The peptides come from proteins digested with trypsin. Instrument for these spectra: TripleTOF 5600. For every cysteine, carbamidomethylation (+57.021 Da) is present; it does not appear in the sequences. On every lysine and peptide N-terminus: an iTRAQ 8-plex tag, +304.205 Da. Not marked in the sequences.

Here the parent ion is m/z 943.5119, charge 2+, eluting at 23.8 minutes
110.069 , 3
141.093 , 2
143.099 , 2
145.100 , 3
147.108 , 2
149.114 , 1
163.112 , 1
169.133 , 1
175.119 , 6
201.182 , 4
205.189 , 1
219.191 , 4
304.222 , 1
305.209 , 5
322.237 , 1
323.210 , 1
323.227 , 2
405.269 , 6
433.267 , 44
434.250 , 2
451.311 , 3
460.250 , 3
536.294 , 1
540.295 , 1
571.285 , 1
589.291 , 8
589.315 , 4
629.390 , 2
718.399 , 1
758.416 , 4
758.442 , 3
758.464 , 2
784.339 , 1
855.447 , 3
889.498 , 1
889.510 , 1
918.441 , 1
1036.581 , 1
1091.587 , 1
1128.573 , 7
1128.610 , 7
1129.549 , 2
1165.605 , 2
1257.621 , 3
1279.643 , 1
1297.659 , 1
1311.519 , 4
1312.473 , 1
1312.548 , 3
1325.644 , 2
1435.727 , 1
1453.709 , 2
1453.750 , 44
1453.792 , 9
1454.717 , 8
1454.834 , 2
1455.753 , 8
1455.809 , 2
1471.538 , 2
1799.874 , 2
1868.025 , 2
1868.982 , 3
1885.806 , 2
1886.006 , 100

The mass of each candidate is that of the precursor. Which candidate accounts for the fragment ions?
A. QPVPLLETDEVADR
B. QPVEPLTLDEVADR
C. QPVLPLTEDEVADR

B

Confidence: near certain
Peak annotations:
175.119 → y1
305.209 → cleaved tag
405.269 → a1
433.267 → b1
460.250 → y4
571.285 → y5-H2O
589.291 → y5
629.390 → b3
758.442 → b4
918.441 → y8
1128.573 → y10
1257.621 → y11
1435.727 → y13-H2O
1453.750 → y13
1886.006 → precursor